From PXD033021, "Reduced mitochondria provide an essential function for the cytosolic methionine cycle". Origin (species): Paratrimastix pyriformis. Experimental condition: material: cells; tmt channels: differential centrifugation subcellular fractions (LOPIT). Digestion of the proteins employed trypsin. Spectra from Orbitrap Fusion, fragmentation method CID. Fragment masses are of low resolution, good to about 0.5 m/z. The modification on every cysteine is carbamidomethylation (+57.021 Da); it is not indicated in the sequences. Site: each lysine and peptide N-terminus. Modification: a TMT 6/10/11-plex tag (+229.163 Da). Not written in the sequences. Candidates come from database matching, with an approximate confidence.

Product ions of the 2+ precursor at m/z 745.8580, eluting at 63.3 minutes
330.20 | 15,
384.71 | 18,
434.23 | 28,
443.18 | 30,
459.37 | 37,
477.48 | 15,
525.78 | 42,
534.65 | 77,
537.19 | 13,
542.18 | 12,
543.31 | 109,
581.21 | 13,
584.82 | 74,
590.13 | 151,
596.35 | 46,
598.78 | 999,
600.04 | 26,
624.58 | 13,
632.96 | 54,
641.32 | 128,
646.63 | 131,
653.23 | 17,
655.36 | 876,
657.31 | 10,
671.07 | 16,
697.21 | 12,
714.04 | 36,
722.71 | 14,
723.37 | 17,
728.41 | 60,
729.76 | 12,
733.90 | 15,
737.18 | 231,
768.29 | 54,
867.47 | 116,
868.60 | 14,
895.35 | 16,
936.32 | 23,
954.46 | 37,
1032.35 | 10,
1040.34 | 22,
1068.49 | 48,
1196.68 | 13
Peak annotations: b2 +ND 459.37 | b3 +H 596.35 | b5 +GD 768.29 | b6 +V 867.47 | b6^2 434.23 | b7 +S 954.46 | b8 +N 1068.49 | b9^2 +Q 598.78 | b10^2 +L 655.36 | b7-H2O 936.32 | parent-H2O^2 737.18 | b6 M+1 868.60
Top hit: NDHGDVSNQLY
Confidence in the match: near certain
Mods: only the fixed ones
Monoisotopic mass: 1489.7000 Da
Error: +1.0 ppm
Intensity explained: 68%
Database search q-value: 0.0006
Organism: Paratrimastix pyriformis
Precursor neutral mass: 1489.701 Da
Specificity: one end was not made by the enzyme
Residues the ladder does not order: N1-D2, G4-D5